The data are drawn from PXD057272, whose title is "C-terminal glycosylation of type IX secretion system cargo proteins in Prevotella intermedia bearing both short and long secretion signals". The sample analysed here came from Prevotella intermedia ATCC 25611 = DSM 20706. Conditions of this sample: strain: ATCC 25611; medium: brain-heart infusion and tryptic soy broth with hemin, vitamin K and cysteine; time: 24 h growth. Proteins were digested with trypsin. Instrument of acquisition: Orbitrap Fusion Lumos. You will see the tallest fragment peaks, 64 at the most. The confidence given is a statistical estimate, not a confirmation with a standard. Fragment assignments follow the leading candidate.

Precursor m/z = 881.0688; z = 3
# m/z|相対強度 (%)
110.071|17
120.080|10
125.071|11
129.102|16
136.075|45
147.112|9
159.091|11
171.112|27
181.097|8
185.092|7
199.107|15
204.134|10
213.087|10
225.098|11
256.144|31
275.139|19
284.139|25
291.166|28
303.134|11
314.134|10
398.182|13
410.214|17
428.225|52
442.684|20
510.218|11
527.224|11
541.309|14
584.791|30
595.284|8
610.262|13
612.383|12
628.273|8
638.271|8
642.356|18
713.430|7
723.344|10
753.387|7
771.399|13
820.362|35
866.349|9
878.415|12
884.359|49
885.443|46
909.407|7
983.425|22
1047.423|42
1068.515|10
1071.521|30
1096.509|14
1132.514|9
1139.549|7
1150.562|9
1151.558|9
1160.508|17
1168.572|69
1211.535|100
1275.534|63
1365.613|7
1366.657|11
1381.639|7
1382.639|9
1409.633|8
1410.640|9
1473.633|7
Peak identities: y1 +K 147.112; y2 +G 204.134; y3 +S 291.166; y4 +H 428.225; y5 +I 541.309; y6 +T 642.356; y7 +E 771.399; y8 +N 885.443; y9 +W 1071.521; y10 +P 1168.572; y10²⁺ 584.791; b2 +[+26.0157]-EF 303.134; b6 884.359; b6²⁺ 442.684; b7 +Y 1047.423; b8 +I 1160.508; b9 +D 1275.534; b9²⁺ 638.271; b11 +PT 1473.633; y1-H2O 129.102; y4-H2O 410.214; y7-H2O 753.387; y10-H2O 1150.562; b6-CH4SO 820.362; b6-H2O 866.349; b7-CH4SO 983.425; b8-CH4SO 1096.509; b9-CH4SO 1211.535; b11-CH4SO 1409.633; a2 275.139; a8 1132.514; int PT-CO 171.112; int PT-H2O 181.097; int DP-CO 185.092; int PT 199.107; int DP 213.087; int HS 225.098; int PW-CO 256.144; int PW 284.139; int DPT 314.134; int PWN 398.182; int PWNE 527.224; int PWNET 628.273; imm. H 110.071; imm. F 120.080; imm. Y 136.075; imm. W 159.091; y10-H2O+i 1151.558; b11-CH4SO+i 1410.640
Shortlist: {"[+26.0157]-EFM[+15.9949]RYDYIDPTPWNETIHSGK": "favoured, 80%"}